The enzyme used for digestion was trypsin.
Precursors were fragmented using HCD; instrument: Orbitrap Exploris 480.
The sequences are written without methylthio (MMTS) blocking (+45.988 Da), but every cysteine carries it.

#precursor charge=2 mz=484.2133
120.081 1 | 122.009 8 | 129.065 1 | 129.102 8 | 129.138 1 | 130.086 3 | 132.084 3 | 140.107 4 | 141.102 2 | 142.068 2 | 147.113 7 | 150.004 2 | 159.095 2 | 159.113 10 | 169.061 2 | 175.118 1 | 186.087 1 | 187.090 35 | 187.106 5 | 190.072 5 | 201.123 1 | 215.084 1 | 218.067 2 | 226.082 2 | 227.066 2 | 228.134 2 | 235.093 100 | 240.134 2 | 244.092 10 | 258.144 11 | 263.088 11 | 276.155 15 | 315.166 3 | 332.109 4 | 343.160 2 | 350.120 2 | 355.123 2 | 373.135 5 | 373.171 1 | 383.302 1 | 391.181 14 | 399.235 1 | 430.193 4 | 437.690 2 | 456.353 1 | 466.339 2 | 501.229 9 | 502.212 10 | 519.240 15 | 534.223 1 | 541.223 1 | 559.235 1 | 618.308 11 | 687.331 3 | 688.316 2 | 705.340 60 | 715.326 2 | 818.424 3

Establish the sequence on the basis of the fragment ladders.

Precursor record: m/z 484.2133 | charge 2+ | neutral mass 966.412 Da.

y-ion series, C-terminus onward, starting at 19.018 (water plus a proton):
y1 147.113: +128.095 = K
y2 276.155: +129.042 = E
y3 391.181: +115.026 = D
y4 519.240: +128.059 = Q
y5 618.308: +99.068 = V
y6 705.340: +87.032 = S
y7 818.424: +113.084 = L/I
Delta (MH+ - last y): 149.00 = C(+45.99)

b-ion ladder, read starting at the N-terminus, from a single proton (1.007):
b2 263.088: +262.081 = maybe C(+45.99) + L/I, or D + F, or D + M(+15.99), or M + M; order not shown
b3 350.120: +87.032 = S

Match: CLSVQDEK, calculated mass 966.415 Da. The ladders do not distinguish L from I.

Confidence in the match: almost certain
Marked peaks:
122.009	a1
129.102	y1-18
130.086	y1-17
147.113	y1
159.113	internal SV-28
187.106	internal SV
201.123	internal LS
228.134	internal VQ
235.093	a2
244.092	internal QD
258.144	y2-18
263.088	b2
276.155	y2
315.166	internal SVQ
332.109	b3-18
343.160	internal VQD
350.120	b3
355.123	internal QDE-18
373.135	internal QDE
373.171	y3-18
391.181	y3
430.193	internal SVQD
501.229	y4-18
502.212	y4-17
519.240	y4
559.235	b5-18
618.308	y5
687.331	y6-18
688.316	y6-17
705.340	y6
818.424	y7